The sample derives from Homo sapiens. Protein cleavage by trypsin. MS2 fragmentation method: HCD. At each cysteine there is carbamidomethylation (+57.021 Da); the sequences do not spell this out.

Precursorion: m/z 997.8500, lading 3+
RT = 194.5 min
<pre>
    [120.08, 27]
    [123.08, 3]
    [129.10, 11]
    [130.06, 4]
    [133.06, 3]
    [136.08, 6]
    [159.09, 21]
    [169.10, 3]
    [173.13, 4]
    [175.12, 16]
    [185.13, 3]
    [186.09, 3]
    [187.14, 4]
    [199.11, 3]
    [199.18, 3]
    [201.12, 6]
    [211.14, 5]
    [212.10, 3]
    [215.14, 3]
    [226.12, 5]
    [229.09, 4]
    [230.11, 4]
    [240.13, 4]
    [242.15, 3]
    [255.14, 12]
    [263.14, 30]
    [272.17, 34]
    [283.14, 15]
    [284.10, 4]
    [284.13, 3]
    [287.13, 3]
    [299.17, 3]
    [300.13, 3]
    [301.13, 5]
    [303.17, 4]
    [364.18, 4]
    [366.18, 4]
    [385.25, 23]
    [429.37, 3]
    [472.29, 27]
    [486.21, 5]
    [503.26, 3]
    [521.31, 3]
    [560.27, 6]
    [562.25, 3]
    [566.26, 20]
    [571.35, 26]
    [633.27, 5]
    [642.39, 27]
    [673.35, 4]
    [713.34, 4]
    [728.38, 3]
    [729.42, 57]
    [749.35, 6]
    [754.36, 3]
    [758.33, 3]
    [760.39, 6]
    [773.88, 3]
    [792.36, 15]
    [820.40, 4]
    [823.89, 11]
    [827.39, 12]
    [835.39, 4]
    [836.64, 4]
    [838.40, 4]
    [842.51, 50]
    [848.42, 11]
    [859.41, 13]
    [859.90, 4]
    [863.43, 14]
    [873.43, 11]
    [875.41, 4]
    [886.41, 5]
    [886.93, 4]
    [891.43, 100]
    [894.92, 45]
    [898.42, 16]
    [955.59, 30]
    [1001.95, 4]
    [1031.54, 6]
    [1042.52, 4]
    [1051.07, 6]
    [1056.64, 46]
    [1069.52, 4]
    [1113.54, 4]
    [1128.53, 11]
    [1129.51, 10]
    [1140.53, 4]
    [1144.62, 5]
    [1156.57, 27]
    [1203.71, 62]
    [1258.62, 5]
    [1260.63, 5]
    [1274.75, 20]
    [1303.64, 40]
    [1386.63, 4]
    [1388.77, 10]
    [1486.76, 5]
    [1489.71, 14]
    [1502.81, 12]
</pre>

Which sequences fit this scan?
1) (carb)-VTGQHPEVPPAFWNNAFTLLSAVSLPR, near certain

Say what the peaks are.
b8 at 891.43 | y11 at 1203.71 | y7 at 729.42 | y8 at 842.51 | y10 at 1056.64 | b16^2 at 894.92 | b12 at 1303.64 | y2 at 272.17 | y9 at 955.59 | y4 at 472.29 | Imm-F at 120.08 | y6 at 642.39 | b11 at 1156.57 | y5 at 571.35 | y3 at 385.25 | Imm-W at 159.09 | y12 at 1274.75 | b5 at 566.26 | y1 at 175.12 | b7 at 792.36 | b3-H2O at 283.14 | b13 at 1489.71 | a8 at 863.43 | b15^2 at 859.41 | y2-NH3 at 255.14 | y14 at 1502.81 | b8-H2O at 873.43 | y13 at 1388.77 | int(LS) at 201.12 | y19^2 at 1051.07 | int(LP) at 211.14 | int(WN) at 301.13 | b23^2 at 1260.63 | b16-NH3^2 at 886.41 | b2-H2O at 226.12 | int(LS-CO) at 173.13 | int(NN) at 229.09 | int(PPAFWN) at 713.34 | int(TL-CO) at 187.14 | int(PA) at 169.10 | int(TGQ) at 287.13 | int(GQ) at 186.09 | int(NNA) at 300.13 | int(TL) at 215.14

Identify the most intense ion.
The signal at m/z 891.43 is annotated b8: the first 8 residues (VTGQHPEV), charge 1+.

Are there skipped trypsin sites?
Count: 0.

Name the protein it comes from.
Nucleolar complex protein 4 homolog (NOC4L, Q9BVI4), residues 195 to 221.